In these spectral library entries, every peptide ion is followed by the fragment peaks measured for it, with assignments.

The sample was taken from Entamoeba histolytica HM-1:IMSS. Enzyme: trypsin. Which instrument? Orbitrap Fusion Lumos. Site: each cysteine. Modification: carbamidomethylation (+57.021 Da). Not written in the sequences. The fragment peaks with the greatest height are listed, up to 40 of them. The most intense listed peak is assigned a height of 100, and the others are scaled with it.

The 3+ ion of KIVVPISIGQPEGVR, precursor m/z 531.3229
157.1337 : 6
171.1132 : 8 internal IG
173.1284 : 23 internal IS-CO
175.1190 : 24 y1
183.1491 : 19 internal PI-CO
185.1286 : 8
186.0872 : 9 internal GQ
199.1807 : 7
201.1236 : 24 internal IS
211.1447 : 7 internal PI
229.1189 : 6
244.2134 : 39
258.1445 : 8 internal SIG
269.1924 : 6 b5^2
279.1557 : 33 y5^2
280.1657 : 10 internal PIS-H2O
298.1760 : 13 internal PIS
300.2038 : 17
314.1827 : 7 y3-NH3
319.1120 : 6
331.2089 : 21 y3
334.1799 : 8 y6-H2O^2
360.2452 : 7 b7-H2O^2
412.3288 : 9 a4
431.2612 : 7
440.3232 : 38 b4
460.2526 : 9 y4
537.3767 : 11 b5
557.3041 : 100 y5
587.3508 : 8
650.4578 : 9 b6
685.3626 : 14 y6
719.4794 : 19 b7-H2O
725.3569 : 11 y7-NH3
728.3060 : 7
737.4917 : 31 b7
742.3835 : 61 y7
750.4170 : 8
855.4656 : 11 y8
942.4977 : 23 y9
Est. probability: 99%

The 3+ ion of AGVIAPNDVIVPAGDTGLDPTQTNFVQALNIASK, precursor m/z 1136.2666
234.1449 : 31 y2
271.1763 : 12
299.1714 : 36 internal VQA
305.1819 : 58 y3
327.1298 : 41 internal PND
341.1456 : 30 internal PAGD
341.2183 : 21 b4
384.2603 : 17 a5
398.2033 : 14
412.2556 : 28 b5
418.2661 : 19 y4
426.1984 : 50 internal PNDV
442.1941 : 12 internal DPTQ
497.2352 : 15
532.3089 : 43 y5
539.2824 : 49 internal PNDVI
610.3126 : 19
612.3003 : 12
638.3510 : 43 internal PNDVIV
645.3925 : 24 y6
709.3877 : 19
716.4297 : 37 y7
727.3250 : 100
816.4409 : 30 y15^2
826.3929 : 19
827.4741 : 13
837.4456 : 33 b9
844.4876 : 43 y8
936.5159 : 12
943.5565 : 36 y9
950.5296 : 37 b10
1049.5988 : 45 b11
1090.6245 : 19 y10
1179.5997 : 27 y23^2
1204.6683 : 28 y11
1305.7141 : 38 y12
1433.7738 : 11 y13
1614.8536 : 15 y15-NH3
1631.8740 : 78 y15
1746.8999 : 22 y16
Est. probability: 99%

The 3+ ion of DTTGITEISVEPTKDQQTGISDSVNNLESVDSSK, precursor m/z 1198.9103
300.1195 : 20 b3-H2O
321.1773 : 48 y3
327.2024 : 13 internal PTK
357.1409 : 59 b4-H2O
375.1511 : 58 b4
436.2042 : 55 y4
442.2292 : 15 internal PTKD
460.2410 : 26 a5
470.2254 : 16 b5-H2O
488.2353 : 36 b5
535.2728 : 17 y5
571.2730 : 17 b6-H2O
589.2821 : 18 b6
622.3043 : 75 y6
682.3043 : 17
700.3129 : 30 b7-H2O
718.3256 : 31 b7
751.3455 : 46 y7
799.3924 : 15
813.3976 : 18 b8-H2O
831.4106 : 27 b8
864.4271 : 25 y8
969.5008 : 13
978.4736 : 24 y9
1092.5153 : 67 y10
1191.5859 : 19 y11
1216.5817 : 23 y23-NH3^2
1225.0884 : 49 y23^2
1278.6182 : 49 y12
1280.6123 : 26 y24-H2O^2
1289.6082 : 19 y24^2
1339.6418 : 17
1374.1519 : 22 y26-NH3^2
1382.6595 : 45 y26^2
1393.6438 : 32 y13
1439.2040 : 16 y27^2
1480.6753 : 100 y14
1554.2467 : 28 y29^2
1650.7817 : 32 y16
1751.8278 : 23 y17
Est. probability: 99%

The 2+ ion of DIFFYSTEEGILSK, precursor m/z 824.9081
159.0917 : 9
175.1189 : 8
180.1016 : 8
183.1493 : 11
187.1441 : 7
199.1806 : 7
201.1235 : 100 a2
215.1391 : 9
226.0825 : 14
229.1183 : 71 b2
234.1449 : 21 y2
244.0928 : 34
244.2133 : 48
267.1494 : 33 internal FF-CO
283.1438 : 11
295.1441 : 18 internal FF
300.2031 : 24
311.1718 : 12
331.1658 : 13
339.1664 : 8
347.2290 : 25 y3
357.1773 : 12
376.1869 : 50 b3
446.1522 : 7
517.3348 : 15 y5
523.2553 : 8 b4
646.3782 : 13 y6
775.4197 : 11 y7
797.4002 : 8
864.3919 : 7
876.4691 : 15 y8
963.4993 : 48 y9
1050.4558 : 28
1126.5614 : 57 y10
1163.5406 : 20
1273.6333 : 21 y11
1276.6313 : 10
1347.6626 : 14
1420.6965 : 8 y12
1446.7339 : 11
Est. probability: 99%